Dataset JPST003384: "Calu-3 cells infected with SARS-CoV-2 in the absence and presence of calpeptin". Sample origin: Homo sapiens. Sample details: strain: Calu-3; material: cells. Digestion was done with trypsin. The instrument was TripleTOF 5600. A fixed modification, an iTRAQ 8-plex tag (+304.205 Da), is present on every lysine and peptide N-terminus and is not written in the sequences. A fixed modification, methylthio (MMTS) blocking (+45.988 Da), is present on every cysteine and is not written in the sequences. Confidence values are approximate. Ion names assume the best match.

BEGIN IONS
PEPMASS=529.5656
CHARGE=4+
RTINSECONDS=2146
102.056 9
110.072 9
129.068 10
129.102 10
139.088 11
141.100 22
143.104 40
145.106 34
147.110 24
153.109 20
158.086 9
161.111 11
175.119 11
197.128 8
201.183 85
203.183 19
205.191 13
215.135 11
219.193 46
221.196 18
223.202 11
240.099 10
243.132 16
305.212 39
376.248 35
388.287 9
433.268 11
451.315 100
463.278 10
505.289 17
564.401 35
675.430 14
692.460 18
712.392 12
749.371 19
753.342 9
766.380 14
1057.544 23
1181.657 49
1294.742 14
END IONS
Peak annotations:
451.315  y1+
1181.657  b5+
305.212  cleaved tag
564.401  y2+
376.248  b1+
749.371  b4+
692.460  y3+
505.289  b2+
675.430  y3-NH3+
1294.742  b6+
712.392  b7++
102.056  immonium E
Matches:
* AEEDKLEQIK: 99%
Monoisotopic mass: 2114.2351 Da
Mass error: -0.9 ppm
Protein match: Prolyl 4-hydroxylase subunit alpha-1 (P4HA1, P13674)
Location: 48-57
Organism: Homo sapiens
Observed mass: 2114.233 Da
Residues whose order the peaks leave open: E3-D4